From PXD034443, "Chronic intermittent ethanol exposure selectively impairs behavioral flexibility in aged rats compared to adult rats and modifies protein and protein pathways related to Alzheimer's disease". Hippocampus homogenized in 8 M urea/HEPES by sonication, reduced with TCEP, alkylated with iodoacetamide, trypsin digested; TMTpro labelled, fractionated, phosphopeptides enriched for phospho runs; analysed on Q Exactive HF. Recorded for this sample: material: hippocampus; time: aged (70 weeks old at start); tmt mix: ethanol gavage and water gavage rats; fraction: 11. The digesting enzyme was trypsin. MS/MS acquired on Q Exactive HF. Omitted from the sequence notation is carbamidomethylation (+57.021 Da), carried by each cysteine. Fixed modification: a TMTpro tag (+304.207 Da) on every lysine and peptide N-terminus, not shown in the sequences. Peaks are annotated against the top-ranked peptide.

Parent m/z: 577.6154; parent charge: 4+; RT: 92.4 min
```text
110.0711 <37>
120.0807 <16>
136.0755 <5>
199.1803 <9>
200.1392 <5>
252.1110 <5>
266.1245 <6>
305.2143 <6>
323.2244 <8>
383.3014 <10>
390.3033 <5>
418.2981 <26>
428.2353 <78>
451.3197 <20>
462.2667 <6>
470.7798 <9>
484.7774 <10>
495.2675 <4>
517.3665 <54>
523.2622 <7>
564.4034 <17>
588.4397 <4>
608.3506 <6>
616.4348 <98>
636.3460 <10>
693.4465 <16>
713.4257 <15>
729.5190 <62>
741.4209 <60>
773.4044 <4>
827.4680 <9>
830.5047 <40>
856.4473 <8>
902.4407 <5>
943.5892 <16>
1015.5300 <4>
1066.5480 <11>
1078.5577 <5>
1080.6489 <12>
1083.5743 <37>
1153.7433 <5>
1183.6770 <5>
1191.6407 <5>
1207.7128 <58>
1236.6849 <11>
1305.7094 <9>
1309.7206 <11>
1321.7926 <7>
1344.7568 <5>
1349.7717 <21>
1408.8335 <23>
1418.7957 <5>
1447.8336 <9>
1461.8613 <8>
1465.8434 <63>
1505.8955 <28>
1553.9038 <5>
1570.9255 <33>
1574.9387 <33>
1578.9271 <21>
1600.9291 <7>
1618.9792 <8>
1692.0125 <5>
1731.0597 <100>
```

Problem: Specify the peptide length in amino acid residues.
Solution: Length: 16 residues.

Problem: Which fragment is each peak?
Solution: 451.3197: y1 +K, 564.4034: y2 +L, 693.4465: y3 +E, 830.5047: y4 +H, 943.5892: y5 +L, 1080.6489: y6 +H, 1321.7926: y9 +LGA, 1408.8335: y10 +S, 1465.8434: y11 +G, 1578.9271: y12 +I, 1692.0125: y13 +L, 418.2981: b1 +L, 517.3665: b2 +V, 616.4348: b3 +V, 729.5190: b4 +L, 1447.8336: y11-18, 390.3033: a1, 588.4397: a3, 266.1245: GAH internal, 110.0711: imm H, 305.2143: whole tag

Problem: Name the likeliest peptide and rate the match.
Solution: LVVLIGSLGAHLHELK (prob. 99%)

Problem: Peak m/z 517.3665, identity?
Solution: The annotation at m/z 517.3665 is b2, which stands for the first 2 residues (LV), charge 1+.

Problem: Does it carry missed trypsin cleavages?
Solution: Count: 0.